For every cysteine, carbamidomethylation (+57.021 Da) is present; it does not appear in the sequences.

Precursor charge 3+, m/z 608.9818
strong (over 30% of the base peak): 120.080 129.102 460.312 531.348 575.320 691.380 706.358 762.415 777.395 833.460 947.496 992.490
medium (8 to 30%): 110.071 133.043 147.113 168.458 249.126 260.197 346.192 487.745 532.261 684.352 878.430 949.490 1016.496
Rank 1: KLAFDMATNAACASLLK (0.99)
Mods: only the fixed ones | Theoretical neutral mass: 1823.9274 Da | Bond coverage: 11 of 16 | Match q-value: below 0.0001 | Protein: Osteoclast-stimulating factor 1 (OSTF1, Q92882) | Location: 174-190 | Protein's organism: Homo sapiens | Neutral mass: 1823.924 Da
Labelled peaks: immonium F 120.080, y1-18 129.102, immonium C(cam) 133.043, y1 147.113, y2 260.197, y6^2+ 346.192, y4 460.312, b9-18^2+ 487.745, y5 531.348, b10^2+ 532.261, b5 575.320, y6 691.380, b6 706.358, y7 762.415, b7 777.395, y8 833.460, b8 878.430, y9 947.496, b9 992.490

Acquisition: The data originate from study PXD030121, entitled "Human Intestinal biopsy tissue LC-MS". Sample source (organism): Homo sapiens. Recorded for this sample: material: colon biopsy tissue; clinical group: severe ulcerative colitis; treatment: none (no infliximab history). The digestion used trypsin. Acquired on Orbitrap Exploris 480 with HCD.